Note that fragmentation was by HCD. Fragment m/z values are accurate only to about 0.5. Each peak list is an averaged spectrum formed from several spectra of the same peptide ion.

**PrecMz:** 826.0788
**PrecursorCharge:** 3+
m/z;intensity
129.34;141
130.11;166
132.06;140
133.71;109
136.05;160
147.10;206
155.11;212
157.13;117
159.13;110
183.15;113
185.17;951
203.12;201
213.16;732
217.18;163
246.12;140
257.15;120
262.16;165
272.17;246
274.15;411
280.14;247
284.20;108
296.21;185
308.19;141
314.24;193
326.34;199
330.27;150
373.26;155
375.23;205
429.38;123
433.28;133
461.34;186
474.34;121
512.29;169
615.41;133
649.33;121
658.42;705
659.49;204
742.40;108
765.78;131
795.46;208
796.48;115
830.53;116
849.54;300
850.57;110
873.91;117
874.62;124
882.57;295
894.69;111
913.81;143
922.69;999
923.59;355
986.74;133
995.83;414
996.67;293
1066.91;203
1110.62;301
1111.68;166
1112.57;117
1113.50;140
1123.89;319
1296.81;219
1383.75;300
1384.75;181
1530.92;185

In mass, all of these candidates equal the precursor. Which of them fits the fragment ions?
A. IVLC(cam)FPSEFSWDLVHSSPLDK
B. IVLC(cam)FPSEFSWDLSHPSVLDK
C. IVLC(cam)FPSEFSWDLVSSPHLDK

IVLC(cam)FPSEFSWDLSHPSVLDK, candidate B. Matched ions (b and y): 17 for A, 19 for B and 17 for C.

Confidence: near certain
Ions assigned: 147.10 (y1 +K), 262.16 (y2 +D), 375.23 (y3 +L), 474.34 (y4 +V), 658.42 (y6 +PS), 795.46 (y7 +H), 882.57 (y8 +S), 1110.62 (y10 +DL), 1296.81 (y11 +W), 1383.75 (y12 +S), 1530.92 (y13 +F), 765.78 (y13(2+)), 830.53 (y14(2+) +E), 873.91 (y15(2+) +S), 922.69 (y16(2+) +P), 995.83 (y17(2+) +F), 213.16 (b2 +IV), 326.34 (b3 +L), 130.11 (y1-17), 185.17 (a2), 615.41 (b5-18 or y16(3+)), 159.13 (imm. W), 659.49 (y6 M+1), 796.48 (y7 M+1), 1111.68 (y10 M+1), 1384.75 (y12 M+1)